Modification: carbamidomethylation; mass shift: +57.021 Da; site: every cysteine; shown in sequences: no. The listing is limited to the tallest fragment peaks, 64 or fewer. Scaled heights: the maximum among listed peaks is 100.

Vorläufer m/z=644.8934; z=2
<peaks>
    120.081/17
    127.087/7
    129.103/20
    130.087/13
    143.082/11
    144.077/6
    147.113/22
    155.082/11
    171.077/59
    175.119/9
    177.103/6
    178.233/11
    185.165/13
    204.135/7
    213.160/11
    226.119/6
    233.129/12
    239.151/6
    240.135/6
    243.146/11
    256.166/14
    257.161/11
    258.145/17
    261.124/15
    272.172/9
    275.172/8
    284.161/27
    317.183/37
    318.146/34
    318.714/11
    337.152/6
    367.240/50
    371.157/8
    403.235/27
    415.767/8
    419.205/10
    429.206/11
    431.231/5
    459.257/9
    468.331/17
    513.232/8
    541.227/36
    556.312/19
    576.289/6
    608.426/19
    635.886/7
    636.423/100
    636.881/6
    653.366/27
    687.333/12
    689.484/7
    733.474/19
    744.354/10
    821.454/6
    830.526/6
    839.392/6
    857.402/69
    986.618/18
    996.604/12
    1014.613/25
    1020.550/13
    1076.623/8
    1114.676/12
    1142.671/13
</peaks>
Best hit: IVVRPAPPPSQK (prob. 0.99)
PTMs: none | Elemental formula: C59H101N17O15 | Theoretical neutral mass: 1287.7663 Da | Share of listed intensity explained: 47% | Backbone bonds with an ion: 7 of 11 | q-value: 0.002 | Protein's organism: Homo sapiens
Labelled peaks: y1-H2O (129.103), y1-NH3 (130.087), y1 (147.113), a2 (185.165), b2 (213.160), y2-H2O (257.161), y2-NH3 (258.145), y2 (275.172), b6(2+) (318.714), b7(2+) (367.240), b8(2+) (415.767), y4 (459.257), b4 (468.331), y5 (556.312), a6 (608.426), p-H2O(2+) (635.886), b6 (636.423), y6 (653.366), b7 (733.474), y8 (821.454), b8 (830.526), a10 (986.618), b10-H2O (996.604), b10 (1014.613), y10 (1076.623), a11 (1114.676), b11 (1142.671)

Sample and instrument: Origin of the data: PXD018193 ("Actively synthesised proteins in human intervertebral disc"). The material is from Homo sapiens. The sample: material: annulus fibrosus; clinical group: adolescent idiopathic scoliosis (young, non-degenerated); treatment: ex vivo explant culture with heavy arginine and lysine in hypoxia (1% oxygen); time: 7 days; medium: arginine- and lysine-free alpha-MEM with 10% dialysed FBS, Arg6 and Lys4. Peptides were generated by digestion with trypsin. Setup: Orbitrap Fusion Lumos, HCD.